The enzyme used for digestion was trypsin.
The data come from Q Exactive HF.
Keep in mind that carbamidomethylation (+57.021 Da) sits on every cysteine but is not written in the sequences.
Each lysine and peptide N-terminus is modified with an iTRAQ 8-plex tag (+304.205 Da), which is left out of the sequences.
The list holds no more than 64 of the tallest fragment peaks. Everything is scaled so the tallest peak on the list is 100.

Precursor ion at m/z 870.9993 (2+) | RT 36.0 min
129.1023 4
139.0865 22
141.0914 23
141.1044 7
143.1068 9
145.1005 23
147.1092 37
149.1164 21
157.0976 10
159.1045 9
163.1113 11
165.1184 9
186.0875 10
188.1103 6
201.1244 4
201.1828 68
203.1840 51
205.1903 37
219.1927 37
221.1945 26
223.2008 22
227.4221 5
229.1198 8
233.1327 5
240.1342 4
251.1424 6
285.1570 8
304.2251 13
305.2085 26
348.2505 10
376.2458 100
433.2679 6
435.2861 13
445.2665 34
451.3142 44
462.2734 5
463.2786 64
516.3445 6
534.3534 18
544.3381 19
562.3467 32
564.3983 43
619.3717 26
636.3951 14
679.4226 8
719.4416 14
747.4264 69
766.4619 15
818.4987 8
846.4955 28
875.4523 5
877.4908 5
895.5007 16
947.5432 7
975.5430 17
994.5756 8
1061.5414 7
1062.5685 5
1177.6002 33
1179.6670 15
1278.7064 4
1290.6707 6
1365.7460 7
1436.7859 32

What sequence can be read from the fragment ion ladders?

With a charge of 2+, the precursor at m/z 870.9993 amounts to 1739.984 Da as a neutral molecule.

Starting from water plus a proton (19.018), the y series reads from the C-terminus:
y1 451.3142: +432.2964 = K(+304.21)
y2 564.3983: +113.0841 = L/I
y3 679.4226: +115.0243 = D
y4 766.4619: +87.0393 = S
y5 895.5007: +129.0388 = E
y6 994.5756: +99.0749 = V
y8 1179.6670: +185.0914 = a gap consistent with A + N, or G + Q
Last y ion to whole peptide (MH+): 561.32 = a gap consistent with A + W, or E + Q, after taking off the terminal +304.21

Beginning at a proton (1.007), read the b ions from the N-terminus:
b1 376.2458: +375.2385 = A with the terminal +304.21
b2 463.2786: +87.0328 = S
b3 562.3467: +99.0681 = V
b4 619.3717: +57.0250 = G
b5 747.4264: +128.0547 = Q
b6 846.4955: +99.0691 = V
b7 975.5430: +129.0475 = E
b8 1062.5685: +87.0255 = S
b9 1177.6002: +115.0317 = D
b10 1290.6707: +113.0705 = L/I
From the last b ion to the whole peptide (MH+ - H2O): 432.31 = K(+304.21)

Match = ASVGQVESDLK, mass (calc.) = 1739.988 Da. Caveat: nothing in these steps tells L from I.

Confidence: firm, 99%
Explained peaks:
- VG-CO internal, 129.1023
- VG internal, 157.0976
- GQ internal, 186.0875
- tag ion, 305.2085
- a1, 348.2505
- b1, 376.2458
- a2, 435.2861
- b2-H2O, 445.2665
- y1, 451.3142
- b2, 463.2786
- a3, 534.3534
- b3-H2O, 544.3381
- b3, 562.3467
- y2, 564.3983
- b4, 619.3717
- y3, 679.4226
- b5, 747.4264
- y4, 766.4619
- a6, 818.4987
- b6, 846.4955
- y5-H2O, 877.4908
- y5, 895.5007
- a7, 947.5432
- b7, 975.5430
- y6, 994.5756
- b8, 1062.5685
- b9, 1177.6002
- y8, 1179.6670
- y9, 1278.7064
- b10, 1290.6707
- y10, 1365.7460